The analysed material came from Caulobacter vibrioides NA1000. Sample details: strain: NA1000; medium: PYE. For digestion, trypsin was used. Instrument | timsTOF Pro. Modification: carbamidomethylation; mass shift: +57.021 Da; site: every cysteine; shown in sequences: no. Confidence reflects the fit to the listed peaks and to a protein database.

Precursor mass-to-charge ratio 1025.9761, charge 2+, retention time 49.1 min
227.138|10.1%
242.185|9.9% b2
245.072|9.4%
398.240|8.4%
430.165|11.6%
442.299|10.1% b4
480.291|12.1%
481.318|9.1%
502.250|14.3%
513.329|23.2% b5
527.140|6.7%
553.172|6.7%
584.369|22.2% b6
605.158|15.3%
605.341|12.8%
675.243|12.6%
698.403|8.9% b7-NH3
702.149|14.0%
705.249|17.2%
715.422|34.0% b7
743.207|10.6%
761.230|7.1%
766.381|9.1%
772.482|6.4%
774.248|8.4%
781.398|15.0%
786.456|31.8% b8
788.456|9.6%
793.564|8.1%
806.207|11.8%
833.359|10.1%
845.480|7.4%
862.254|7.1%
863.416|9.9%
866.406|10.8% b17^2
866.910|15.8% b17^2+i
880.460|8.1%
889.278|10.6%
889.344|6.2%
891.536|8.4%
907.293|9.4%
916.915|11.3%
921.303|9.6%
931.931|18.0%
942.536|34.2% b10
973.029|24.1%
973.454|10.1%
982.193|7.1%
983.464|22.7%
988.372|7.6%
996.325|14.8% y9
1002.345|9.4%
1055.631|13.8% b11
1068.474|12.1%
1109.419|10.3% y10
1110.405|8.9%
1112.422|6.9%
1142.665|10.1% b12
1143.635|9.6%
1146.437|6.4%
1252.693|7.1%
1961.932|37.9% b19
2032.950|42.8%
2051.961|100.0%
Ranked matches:
  KLSLAAMAGVLSDDDEDETA (prob. 0.99)
Modified residues: none | Monoisotopic mass: 2049.9412 Da | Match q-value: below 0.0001 | Taxon: Caulobacter vibrioides | Neutral mass: 2049.938 Da | Stretches of unproven order: K1-L2, S3-L4, G9-V10, D13-D17, E18-T19